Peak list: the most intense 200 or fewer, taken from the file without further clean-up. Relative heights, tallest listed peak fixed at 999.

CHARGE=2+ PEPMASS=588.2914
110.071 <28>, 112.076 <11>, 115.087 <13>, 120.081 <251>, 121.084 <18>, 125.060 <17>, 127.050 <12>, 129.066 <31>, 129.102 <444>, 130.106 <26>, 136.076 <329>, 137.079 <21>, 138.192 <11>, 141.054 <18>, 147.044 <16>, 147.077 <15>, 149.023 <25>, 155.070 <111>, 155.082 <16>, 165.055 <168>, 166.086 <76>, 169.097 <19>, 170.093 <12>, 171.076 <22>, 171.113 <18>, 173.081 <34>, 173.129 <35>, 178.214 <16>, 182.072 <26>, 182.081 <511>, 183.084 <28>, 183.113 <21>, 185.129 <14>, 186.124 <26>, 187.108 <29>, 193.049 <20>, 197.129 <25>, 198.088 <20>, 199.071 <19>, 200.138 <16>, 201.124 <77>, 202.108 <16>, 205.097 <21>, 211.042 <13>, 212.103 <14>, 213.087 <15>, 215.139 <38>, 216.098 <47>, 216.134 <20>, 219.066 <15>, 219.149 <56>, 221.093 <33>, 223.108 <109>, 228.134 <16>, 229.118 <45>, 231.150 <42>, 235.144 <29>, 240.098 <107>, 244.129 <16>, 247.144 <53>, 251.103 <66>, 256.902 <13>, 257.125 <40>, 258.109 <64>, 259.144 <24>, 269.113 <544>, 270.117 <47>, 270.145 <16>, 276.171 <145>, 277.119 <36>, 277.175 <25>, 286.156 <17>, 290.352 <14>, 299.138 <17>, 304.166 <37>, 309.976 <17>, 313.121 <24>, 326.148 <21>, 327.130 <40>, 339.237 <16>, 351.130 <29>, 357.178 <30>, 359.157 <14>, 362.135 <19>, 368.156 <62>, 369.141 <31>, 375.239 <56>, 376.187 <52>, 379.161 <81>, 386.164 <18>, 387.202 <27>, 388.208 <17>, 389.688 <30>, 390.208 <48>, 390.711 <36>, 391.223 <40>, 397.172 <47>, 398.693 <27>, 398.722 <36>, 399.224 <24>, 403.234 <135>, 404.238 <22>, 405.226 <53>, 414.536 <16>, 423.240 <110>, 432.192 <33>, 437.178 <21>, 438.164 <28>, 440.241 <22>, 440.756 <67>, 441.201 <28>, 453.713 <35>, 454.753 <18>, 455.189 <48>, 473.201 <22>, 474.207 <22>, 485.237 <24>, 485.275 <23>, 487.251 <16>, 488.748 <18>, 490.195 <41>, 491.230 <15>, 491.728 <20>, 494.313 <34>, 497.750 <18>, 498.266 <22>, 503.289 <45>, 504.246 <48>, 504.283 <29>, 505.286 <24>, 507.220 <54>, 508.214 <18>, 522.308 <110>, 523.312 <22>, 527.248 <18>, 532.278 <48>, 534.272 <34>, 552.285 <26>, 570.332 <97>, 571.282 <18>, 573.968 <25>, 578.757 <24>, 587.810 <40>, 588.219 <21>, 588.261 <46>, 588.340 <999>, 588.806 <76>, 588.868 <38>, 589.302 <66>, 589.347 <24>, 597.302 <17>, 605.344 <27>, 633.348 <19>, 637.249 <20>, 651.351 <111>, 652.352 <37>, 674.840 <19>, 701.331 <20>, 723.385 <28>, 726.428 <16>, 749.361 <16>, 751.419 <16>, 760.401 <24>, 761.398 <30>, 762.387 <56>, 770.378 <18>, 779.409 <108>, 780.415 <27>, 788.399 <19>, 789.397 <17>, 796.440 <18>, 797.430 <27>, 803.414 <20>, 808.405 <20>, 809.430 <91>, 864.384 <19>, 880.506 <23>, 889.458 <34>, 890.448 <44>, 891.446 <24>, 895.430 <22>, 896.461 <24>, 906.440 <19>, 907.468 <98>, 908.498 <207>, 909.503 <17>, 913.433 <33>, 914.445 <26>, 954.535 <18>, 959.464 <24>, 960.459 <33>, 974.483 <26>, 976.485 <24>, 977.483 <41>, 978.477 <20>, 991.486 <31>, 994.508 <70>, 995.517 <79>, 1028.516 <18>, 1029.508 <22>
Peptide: FKFVEQQSY
Est. probability: 0.98
Other candidates: none in contention
Mods: none | Formula: C56H78N12O16 | Monoisotopic mass: 1174.5659 Da | Precursor mass error: +2.0 ppm | Explained intensity: 42% | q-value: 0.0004 | From protein: Protein SCAF11 (SCAF11, Q99590) | Location: 1115-1123 | Measured neutral mass: 1174.568 Da
Peak labels:
182.08  y1
269.11  y2
397.17  y3
276.17  b2
423.24  b3
522.31  b4
651.35  b5
779.41  b6
390.21  b6^2
907.47  b7
994.51  b8
497.75  b8^2
251.10  y2-H2O
379.16  y3-H2O
507.22  y4-H2O
637.25  y5-NH3
259.14  b2-NH3
405.23  b3-H2O
761.40  b6-H2O
762.39  b6-NH3
889.46  b7-H2O
890.45  b7-NH3
976.49  b8-H2O
977.48  b8-NH3
488.75  b8-H2O^2
494.31  a4
751.42  a6
198.09  int. QS-H2O
201.12  int. VE-CO
216.10  int. QS
219.15  int. FV-CO
229.12  int. VE
240.10  int. EQ-H2O
247.14  int. FV
257.13  int. QQ
258.11  int. EQ
357.18  int. VEQ
375.24  int. KFV
376.19  int. FVE
473.20  int. EQQS
485.24  int. VEQQ
504.25  int. FVEQ
504.28  int. KFVE
120.08  imm(F)
136.08  imm(Y)
121.08  imm(F) M+1
137.08  imm(Y) M+1
183.08  y1 M+1
270.12  y2 M+1
277.18  b2 M+1
390.71  b6^2 M+1
523.31  b4 M+1
652.35  b5 M+1
780.42  b6 M+1
891.45  b7-NH3 M+1
995.52  b8 M+1

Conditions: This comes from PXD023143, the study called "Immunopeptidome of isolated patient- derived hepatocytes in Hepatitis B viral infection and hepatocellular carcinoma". The sample analysed here came from Homo sapiens. Experimental condition: extract: HLA-I bound peptides (immunoprecipitation). Prep note: protease digestion skipped. Instrument: Orbitrap Fusion Lumos (fragmentation by HCD).